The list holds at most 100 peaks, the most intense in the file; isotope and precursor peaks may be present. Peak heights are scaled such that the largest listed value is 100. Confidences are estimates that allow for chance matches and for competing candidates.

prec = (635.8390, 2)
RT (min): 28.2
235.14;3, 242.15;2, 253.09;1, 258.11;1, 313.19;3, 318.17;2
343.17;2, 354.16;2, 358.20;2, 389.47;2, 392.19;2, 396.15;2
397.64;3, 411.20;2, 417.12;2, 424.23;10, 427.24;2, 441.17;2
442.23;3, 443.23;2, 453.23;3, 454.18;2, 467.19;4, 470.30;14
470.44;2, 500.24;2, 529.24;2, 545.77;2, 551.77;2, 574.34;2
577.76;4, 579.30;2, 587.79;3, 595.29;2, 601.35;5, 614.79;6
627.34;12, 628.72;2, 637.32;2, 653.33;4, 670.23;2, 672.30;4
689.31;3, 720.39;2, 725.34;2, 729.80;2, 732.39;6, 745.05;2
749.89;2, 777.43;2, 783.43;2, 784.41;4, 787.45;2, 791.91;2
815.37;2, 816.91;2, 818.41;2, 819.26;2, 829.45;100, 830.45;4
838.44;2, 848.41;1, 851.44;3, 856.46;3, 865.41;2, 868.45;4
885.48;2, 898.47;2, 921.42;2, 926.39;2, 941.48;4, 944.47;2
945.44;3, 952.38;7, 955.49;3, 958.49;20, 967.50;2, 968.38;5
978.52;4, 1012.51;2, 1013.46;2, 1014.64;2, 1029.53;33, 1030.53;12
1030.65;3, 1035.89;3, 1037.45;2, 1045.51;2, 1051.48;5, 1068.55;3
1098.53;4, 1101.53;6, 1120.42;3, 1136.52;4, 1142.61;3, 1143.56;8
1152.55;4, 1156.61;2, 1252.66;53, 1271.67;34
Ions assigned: 470.30 y4, 601.35 y5, 732.39 y6, 829.45 y7, 958.49 y8, 1029.53 y9, 1142.61 y10, 242.15 b2, 313.19 b3, 442.23 b4, 1012.51 y9-17, 627.34 precursor-17(2+), 427.24 MPVV internal, 830.45 y7 M+1, 1030.53 y9 M+1
Candidate sequences:
1. QLAEPMMPVVR 0.99
Share of listed intensity explained: 42% | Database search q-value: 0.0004 | Neutral mass: 1269.663 Da

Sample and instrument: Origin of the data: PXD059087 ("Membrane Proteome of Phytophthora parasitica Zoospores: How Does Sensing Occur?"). Organism: Phytophthora nicotianae. The protein sample was treated with trypsin for digestion. Recorded on timsTOF Pro.